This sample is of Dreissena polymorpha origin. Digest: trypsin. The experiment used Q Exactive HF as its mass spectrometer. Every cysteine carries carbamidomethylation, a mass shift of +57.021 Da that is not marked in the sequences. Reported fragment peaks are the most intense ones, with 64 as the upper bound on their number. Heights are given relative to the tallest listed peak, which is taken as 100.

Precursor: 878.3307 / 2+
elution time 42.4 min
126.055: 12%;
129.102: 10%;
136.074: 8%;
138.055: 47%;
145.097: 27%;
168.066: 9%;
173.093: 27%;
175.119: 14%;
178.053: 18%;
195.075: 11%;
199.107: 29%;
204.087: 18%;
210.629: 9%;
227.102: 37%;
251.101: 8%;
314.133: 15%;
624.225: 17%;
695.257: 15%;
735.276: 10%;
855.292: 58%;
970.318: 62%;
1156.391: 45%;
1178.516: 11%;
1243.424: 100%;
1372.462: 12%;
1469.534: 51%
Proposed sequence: TANPESWDCAECCR
Match confidence: very strong, 99%
Modified residues: only the fixed ones
Chemical formula: C68H102N22O27S3
Mass error: +1.2 ppm
Explained intensity: 76%
Backbone bonds with an ion: 10 of 13
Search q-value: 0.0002
Protein match: Alpha-macroglobulin receptor-binding domain-containing protein (DPMN_178359, A0A9D4EEW2)
Protein positions: 27-40
Taxon: Dreissena polymorpha
Measured neutral mass: 1754.647 Da
Order not fixed by the main ion series: T1-A2, E11-C13
Labelled peaks:
145.097,a2
173.093,b2
175.119,y1
199.107,int(PE-CO)
227.102,int(PE)
314.133,int(PES)
624.225,y4
695.257,y5
735.276,y11++
855.292,y6
970.318,y7
1156.391,y8
1243.424,y9
1372.462,y10
1469.534,y11